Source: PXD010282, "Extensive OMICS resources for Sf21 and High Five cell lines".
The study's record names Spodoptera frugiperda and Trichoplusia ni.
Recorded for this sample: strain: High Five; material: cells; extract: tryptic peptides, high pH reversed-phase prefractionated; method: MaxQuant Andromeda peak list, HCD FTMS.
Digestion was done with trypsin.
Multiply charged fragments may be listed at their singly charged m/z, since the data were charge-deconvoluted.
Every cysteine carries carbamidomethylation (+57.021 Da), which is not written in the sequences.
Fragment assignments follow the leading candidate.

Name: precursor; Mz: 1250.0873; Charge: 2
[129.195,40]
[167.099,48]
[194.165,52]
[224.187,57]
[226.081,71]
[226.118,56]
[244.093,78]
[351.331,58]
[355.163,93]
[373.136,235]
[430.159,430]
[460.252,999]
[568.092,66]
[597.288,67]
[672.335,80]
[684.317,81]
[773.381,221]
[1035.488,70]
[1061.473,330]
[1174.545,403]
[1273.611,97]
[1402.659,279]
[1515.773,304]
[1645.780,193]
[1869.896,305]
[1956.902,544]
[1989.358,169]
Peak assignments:
y4	460.252
y17	1956.902
b4	430.159
y10	1174.545
y9	1061.473
y16	1869.896
y13	1515.773
y12	1402.659
b3	373.136
y7	773.381
y11	1273.611
internal PQE	355.163
y6	672.335
b2	244.093
b2-H2O	226.081
internal PQEIE	597.288
internal PQ	226.118
Hits:
- [+42.0106]-SNEGISPQEIEVLCQTPDPSTR - 99%
PTMs: acetylation on the N-terminus
Precursor mass error: +0.2 ppm
Explained intensity: 85%
Bond coverage: 13 of 21
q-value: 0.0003
Precursor neutral mass: 2498.160 Da
Stretches of unproven order: S1-N2, P7-E9, C14-Q15, P17-D18, P19-R22